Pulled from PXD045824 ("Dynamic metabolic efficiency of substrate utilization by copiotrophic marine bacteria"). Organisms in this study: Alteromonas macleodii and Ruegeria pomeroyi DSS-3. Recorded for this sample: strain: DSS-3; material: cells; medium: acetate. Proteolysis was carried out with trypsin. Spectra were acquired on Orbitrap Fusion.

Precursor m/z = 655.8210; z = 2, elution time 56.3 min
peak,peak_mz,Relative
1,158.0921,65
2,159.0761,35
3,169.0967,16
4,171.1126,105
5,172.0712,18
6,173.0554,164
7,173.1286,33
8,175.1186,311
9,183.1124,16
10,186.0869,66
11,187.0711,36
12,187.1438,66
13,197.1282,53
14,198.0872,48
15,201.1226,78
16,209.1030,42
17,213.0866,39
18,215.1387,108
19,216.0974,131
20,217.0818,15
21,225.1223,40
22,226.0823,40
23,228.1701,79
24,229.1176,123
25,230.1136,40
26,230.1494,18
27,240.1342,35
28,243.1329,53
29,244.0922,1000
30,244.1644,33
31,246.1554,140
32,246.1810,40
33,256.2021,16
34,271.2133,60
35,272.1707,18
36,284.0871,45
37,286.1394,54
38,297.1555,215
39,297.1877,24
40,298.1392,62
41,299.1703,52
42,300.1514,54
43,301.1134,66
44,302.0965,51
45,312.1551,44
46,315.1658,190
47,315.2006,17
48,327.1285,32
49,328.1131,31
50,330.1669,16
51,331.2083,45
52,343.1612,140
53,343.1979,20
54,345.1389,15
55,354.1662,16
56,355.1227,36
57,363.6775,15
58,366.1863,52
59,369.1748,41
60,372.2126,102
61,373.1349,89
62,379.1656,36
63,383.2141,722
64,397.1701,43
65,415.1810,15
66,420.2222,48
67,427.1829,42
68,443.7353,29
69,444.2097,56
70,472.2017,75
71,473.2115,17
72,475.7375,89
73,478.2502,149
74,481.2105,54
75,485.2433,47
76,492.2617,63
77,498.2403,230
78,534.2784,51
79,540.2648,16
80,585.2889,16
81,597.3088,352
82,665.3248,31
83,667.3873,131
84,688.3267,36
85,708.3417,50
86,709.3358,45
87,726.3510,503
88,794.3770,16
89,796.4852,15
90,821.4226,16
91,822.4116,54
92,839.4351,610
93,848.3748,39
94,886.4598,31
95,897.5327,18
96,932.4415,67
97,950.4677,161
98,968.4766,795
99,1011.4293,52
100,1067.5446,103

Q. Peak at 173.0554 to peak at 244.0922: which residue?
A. The step is 71.0368; alanine (A) has residue mass 71.0371 and matches it.

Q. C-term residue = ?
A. R = arginine.

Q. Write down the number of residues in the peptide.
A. Its length is 12 residues.

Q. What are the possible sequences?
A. GDAVELEVDHAR (firm, 99%)

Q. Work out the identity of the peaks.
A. b3 244.09, y8 968.48, y3 383.21, y7 839.44, y6 726.35, y5 597.31, y1 175.12, y4 498.24, a4 315.17, b2 173.06, y8-H2O 950.47, y2 246.16, b4 343.16, a3 216.10, internal-VE 229.12, internal-EL-CO 215.14, internal-AV 171.11, y9 1067.54, y8-H2O^2 475.74, internal-VE-CO 201.12, b5 472.20, y1-NH3 158.09, a5 444.21, internal-DAV 286.14, y4-NH3 481.21, y7-NH3 822.41, internal-EL 243.13, y3-NH3 366.19, y9^2 534.28, y6-H2O 708.34, y7^2 420.22, internal-HA 209.10, b3-H2O 226.08, internal-EL-H2O 225.12, internal-DA 187.07, internal-DA-CO 159.08, y7-H2O 821.42, b6 585.29, internal-DAVE 415.18, y6^2 363.68
Another precursor seems to contribute: NALYASDEDGVR (2+, m/z 655.30): b2 186.09, b3 299.17, y3 331.21, y8 848.37, y9 1011.43